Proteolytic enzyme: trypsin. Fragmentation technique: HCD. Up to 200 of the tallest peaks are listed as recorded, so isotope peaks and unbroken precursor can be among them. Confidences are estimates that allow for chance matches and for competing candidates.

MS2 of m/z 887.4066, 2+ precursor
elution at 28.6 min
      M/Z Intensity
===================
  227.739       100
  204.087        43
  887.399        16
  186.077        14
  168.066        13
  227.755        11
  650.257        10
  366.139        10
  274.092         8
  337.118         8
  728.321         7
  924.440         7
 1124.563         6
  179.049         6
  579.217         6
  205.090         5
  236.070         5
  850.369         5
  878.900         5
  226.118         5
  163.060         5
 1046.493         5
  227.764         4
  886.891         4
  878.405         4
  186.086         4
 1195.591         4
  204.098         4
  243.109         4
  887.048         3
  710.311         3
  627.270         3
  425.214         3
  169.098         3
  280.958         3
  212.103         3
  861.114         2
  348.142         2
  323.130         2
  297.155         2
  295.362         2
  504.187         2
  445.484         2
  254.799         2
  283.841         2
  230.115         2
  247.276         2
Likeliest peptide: SPQAQDTPVSIAGGQTGC[Carbamidomethyl] (0.90)
Modifications: carbamidomethylation on C18; Theoretical neutral mass: 1772.7999 Da; Precursor error: -0.7 ppm; Bond coverage: 8 of 17; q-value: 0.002; Neutral mass: 1772.799 Da; Specificity: one end was not made by the enzyme; Stretches of unproven order: S1-D6, P8-V9, S10-I11, G13-Q15
Identified fragments:
y1 179.049
int(AGG) 186.086
y2 236.070
int(GGQ) 243.109
int(PQA) 297.155
y3 337.118
int(PQAQ) 425.214
y5-H2O 504.187
y6 579.217
b6 627.270
y7 650.257
b7-H2O 710.311
b7 728.321
y9 850.369
p-H2O^2 878.405
p-NH3^2 878.900
b9 924.440
y11 1046.493
b11 1124.563
b12 1195.591